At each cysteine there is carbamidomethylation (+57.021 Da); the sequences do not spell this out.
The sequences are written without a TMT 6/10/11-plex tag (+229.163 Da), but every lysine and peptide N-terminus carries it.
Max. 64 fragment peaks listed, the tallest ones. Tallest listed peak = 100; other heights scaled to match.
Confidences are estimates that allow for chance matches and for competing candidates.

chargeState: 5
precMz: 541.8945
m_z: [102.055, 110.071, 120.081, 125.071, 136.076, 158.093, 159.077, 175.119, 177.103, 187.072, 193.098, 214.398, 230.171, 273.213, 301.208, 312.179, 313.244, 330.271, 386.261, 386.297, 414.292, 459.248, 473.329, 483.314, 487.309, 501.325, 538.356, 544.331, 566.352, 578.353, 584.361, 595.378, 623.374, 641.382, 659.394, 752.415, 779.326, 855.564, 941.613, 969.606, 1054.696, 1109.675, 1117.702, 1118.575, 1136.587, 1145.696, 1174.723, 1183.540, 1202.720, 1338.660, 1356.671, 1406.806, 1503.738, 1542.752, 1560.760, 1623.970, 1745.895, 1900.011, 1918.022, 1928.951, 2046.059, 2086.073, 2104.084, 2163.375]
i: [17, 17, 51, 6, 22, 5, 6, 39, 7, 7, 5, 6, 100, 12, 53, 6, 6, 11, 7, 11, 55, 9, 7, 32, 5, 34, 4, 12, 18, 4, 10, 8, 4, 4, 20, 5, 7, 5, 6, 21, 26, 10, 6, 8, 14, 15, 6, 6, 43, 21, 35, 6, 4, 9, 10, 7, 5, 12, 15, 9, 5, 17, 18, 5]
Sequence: none found
Observed mass: 2704.436 Da

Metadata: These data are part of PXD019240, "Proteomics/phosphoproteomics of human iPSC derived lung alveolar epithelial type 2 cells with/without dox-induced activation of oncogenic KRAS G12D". This sample is of Homo sapiens origin. The peptides come from proteins digested with trypsin. Recorded on Q Exactive HF-X. Where isotope peaks gave a fragment's charge, it was converted to its singly charged m/z.